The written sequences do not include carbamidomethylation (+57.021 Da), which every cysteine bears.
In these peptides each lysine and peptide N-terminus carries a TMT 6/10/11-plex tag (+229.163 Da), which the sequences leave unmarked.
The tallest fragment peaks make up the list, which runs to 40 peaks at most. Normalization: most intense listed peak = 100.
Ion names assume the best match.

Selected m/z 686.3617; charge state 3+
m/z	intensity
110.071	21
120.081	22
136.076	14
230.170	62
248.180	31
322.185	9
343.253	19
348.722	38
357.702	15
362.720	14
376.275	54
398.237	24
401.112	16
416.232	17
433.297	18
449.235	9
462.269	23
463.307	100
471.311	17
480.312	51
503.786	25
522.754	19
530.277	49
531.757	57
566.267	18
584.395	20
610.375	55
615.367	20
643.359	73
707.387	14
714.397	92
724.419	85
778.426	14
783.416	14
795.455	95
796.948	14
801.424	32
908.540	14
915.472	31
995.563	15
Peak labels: y(1) 376.275, y(2) 463.307, y(3) 610.375, y(4) 724.419, y(5) 795.455, y(6) 908.540, y(7) 995.563, b(2) 416.232, b(3) 530.277, b(4) 643.359, b(5) 714.397, b(6) 801.424, b(7) 915.472, y(4)-NH3 707.387, y(5)-NH3 778.426, b(6)-H2O 783.416, a(4) 615.367, imm. F 120.081, intact tag 230.170
Candidate peptides:
1) ADNIASNM(+15.99)SLANFSK (99%)
Chemical formula: C82[13C]8H147N21[15N]2O29S
Theoretical neutral mass: 2056.0665 Da
Error: -1.6 ppm
Share of listed intensity explained: 65%
Backbone bonds with an ion: 13 of 14
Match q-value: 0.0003
From protein: Protein translocase subunit SecY (secY, A0A222ETQ9)
Residues: 5-19
Taxon: Qipengyuania flava

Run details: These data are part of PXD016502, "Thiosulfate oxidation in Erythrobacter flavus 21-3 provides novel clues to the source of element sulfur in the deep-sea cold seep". The material is from Qipengyuania flava. Sample conditions: strain: 21-3; genome: CP032228; material: cells; genotype: wild type; medium: 2216E marine broth in artificial seawater. The peptides come from proteins digested with trypsin. Instrument: Q Exactive Plus (fragmentation by HCD).